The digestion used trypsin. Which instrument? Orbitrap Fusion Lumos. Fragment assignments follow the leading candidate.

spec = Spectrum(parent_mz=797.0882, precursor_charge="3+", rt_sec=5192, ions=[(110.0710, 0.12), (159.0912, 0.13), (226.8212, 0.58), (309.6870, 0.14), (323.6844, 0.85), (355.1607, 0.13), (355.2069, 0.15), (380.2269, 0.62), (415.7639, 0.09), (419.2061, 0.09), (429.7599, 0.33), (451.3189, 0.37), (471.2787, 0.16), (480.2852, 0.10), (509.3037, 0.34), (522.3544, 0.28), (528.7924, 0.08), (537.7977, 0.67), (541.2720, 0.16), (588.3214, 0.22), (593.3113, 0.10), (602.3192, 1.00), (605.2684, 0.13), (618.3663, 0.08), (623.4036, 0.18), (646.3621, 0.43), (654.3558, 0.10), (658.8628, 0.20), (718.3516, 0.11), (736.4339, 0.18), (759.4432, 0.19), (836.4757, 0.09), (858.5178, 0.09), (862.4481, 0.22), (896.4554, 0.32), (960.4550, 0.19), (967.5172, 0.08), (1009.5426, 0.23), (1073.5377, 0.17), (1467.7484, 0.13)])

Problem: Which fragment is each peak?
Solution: 419.2061: y_3+; 605.2684: y_5+; 718.3516: y_6+; 960.4550: y_8+; 1073.5377: y_9+; 509.3037: b_2+; 646.3621: b_3+; 323.6844: b_3++; 759.4432: b_4+; 380.2269: b_4++; 858.5178: b_5+; 429.7599: b_5++; 480.2852: b_6++; 537.7977: b_7++; 602.3192: b_8++; 658.8628: b_9++; 355.2069: y_3-CH4SO+; 541.2720: y_5-CH4SO+; 654.3558: y_6-CH4SO+; 896.4554: y_8-CH4SO+; 1009.5426: y_9-CH4SO+; 1467.7484: y_13-CH4SO+; 471.2787: b_6-H2O++; 528.7924: b_7-H2O++; 593.3113: b_8-H2O++; 618.3663: a_3+; 110.0710: H immonium

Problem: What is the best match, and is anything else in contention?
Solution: (tmtpro)-GFHLVTDEILNQLADM(ox)PR (secure, 99%)

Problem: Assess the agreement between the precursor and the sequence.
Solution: Calc. m/z 797.0884, error -0.2 ppm.